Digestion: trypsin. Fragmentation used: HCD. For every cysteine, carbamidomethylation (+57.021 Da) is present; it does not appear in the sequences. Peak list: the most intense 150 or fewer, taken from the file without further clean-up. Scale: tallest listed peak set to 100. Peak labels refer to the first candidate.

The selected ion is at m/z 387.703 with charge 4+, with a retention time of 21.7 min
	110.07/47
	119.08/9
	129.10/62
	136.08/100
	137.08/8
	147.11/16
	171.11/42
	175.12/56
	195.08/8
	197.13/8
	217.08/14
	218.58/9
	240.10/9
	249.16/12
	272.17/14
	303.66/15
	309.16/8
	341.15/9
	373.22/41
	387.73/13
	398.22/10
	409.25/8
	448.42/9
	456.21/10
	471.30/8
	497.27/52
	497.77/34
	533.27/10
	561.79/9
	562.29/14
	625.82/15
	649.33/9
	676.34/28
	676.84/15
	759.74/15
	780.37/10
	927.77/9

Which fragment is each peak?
[(175.12, "y1"), (497.27, "y8^2"), (110.07, "imm. H"), (373.22, "y3"), (497.77, "y8^2 M+1"), (676.34, "y11^2"), (625.82, "y10^2"), (676.84, "y11^2 M+1"), (398.22, "y6^2"), (456.21, "internal PTQE"), (561.79, "y9^2"), (197.13, "b2")]

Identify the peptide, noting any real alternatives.
VPTQEPTHREPTR [0.99]